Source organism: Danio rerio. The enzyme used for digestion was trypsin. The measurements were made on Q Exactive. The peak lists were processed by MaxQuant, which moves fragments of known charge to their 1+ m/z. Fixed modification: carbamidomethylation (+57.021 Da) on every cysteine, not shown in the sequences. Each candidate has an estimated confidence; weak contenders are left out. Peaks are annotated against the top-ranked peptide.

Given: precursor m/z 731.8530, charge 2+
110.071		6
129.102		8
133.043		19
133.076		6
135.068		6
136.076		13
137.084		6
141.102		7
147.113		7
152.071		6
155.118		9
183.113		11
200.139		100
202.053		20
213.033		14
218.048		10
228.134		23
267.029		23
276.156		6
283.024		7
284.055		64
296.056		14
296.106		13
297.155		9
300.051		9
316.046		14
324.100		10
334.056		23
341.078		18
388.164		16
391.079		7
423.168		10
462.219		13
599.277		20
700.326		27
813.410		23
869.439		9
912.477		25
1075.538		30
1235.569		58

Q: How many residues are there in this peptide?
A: Peptide length = 12 residues.

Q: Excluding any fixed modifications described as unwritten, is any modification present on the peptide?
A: The answer is no.

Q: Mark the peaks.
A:
147.113: y1 +K
276.156: y2 +E
462.219: y4 +GE
599.277: y5 +H
700.326: y6 +T
813.410: y7 +I
912.477: y8 +V
1075.538: y9 +Y
1235.569: y10 +C
228.134: b2 +NI
388.164: b3 +C
129.102: y1-H2O
200.139: a2
296.106: CY-CO internal
324.100: CY internal
423.168: CYV internal
110.071: imm(H)
133.043: imm(C(cam))
136.076: imm(Y)

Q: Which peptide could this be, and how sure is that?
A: NICYVITHGEEK - 99%

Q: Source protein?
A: Myosin regulatory light chain 2, skeletal muscle isoform A (mylpfa, O93409), residues 156 to 167 (not unique: other genes encoding it, 1).